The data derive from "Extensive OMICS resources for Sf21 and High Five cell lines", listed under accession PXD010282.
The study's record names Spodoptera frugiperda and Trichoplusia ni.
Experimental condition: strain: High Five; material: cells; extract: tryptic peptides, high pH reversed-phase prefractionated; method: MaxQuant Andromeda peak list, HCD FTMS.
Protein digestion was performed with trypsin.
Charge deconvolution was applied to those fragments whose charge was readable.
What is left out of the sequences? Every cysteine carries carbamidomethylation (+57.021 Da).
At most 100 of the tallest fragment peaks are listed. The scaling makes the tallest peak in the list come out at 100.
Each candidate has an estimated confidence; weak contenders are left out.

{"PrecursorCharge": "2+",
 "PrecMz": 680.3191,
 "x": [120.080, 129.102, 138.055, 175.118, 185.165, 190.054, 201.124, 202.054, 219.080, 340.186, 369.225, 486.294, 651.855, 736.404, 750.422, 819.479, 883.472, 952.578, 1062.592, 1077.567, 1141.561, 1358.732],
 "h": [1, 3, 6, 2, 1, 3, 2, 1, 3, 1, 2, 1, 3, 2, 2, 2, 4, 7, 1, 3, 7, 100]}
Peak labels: y1+ 175.118; y6+ 736.404; y7+ 883.472; y9+ 1141.561; b2+ 219.080; y7-CH4SO+ 819.479; y9-CH4SO+ 1077.567; immonium F 120.080
Top candidate: AM(+15.99)EEFSIM(+15.99)TLR
ID confidence: 90%
Modifications: oxidation on M2 and oxidation on M8
Calculated mass: 1358.6210 Da
Precursor error: +1.9 ppm
Bonds covered: 4 of 10
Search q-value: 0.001
Protein's organism: Trichoplusia ni
Order not fixed by the main ion series: A1-M2, S6-L10